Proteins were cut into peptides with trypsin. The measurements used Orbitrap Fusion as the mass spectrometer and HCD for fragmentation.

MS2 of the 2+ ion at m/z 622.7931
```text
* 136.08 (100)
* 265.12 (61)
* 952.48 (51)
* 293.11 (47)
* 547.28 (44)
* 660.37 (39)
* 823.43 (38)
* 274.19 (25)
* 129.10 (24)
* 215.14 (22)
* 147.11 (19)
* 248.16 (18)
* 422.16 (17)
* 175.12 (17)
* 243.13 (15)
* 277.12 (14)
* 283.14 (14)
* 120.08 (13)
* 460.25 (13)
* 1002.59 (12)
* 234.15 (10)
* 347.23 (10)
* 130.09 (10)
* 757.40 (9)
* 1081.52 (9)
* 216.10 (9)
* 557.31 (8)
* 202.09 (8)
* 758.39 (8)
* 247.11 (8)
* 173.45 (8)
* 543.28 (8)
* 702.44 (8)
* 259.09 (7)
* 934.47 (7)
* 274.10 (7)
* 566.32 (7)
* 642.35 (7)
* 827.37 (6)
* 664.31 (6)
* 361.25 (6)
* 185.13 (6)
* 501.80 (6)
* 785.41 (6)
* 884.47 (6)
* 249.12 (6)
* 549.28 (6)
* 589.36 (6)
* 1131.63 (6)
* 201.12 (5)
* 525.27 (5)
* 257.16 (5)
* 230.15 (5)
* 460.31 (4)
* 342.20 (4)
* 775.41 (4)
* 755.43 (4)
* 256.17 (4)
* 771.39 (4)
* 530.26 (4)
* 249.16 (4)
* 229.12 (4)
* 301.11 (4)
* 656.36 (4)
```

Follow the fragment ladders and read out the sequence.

From precursor m/z 622.7931 and charge 2+, the neutral mass comes to 1243.572 Da.

y series, reading in from the C-terminus, initial value water plus a proton (19.018):
y1 175.12: +156.10 = R
y2 274.19: +99.07 = V
y? 460.25: +186.06 = a gap consistent with W, or A + D, or E + G
y? 547.28: +87.03 = S
y? 660.37: +113.09 = L/I
y? 823.43: +163.06 = Y
y? 952.48: +129.05 = E
y? 1081.52: +129.04 = E
What is left from the last y ion to MH+: 163.06 = Y

b ladder, starting at 1.007 for a proton, read from the N-terminus:
b2 293.11: +292.10 = a gap consistent with E + Y
b3 422.16: +129.05 = E

The steps fix YEEYLS[186.06 Da]VR, where a mass stands for residues that they leave open. L = Leu or Ile.

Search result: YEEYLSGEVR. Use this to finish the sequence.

GE accounts for the 186.06 gap (calc. 186.064).
Calculated mass 1243.572 Da; observed 1243.572 Da.

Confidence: 0.99
Fragment ions:
Y immonium 136.08
y1 175.12
int. LS 201.12
int. EV 229.12
y2-17 257.16
int. EE 259.09
a2 265.12
int. SGE 274.10
y2 274.19
b2 293.11
b3 422.16
y4 460.25
y5-17 530.26
y5 547.28
y6 660.37
y7 823.43
y8-18 934.47
y8 952.48
y9 1081.52
Another precursor seems to contribute: IEGDKLEVLTK (2+, m/z 622.86): y1 147.11, b2 243.13, y2 248.16, y3 361.25, y4 460.31, b5 543.28, y5 589.36, b6 656.36, y6 702.44, b7 785.41, b8 884.47, y9 1002.59, y10 1131.63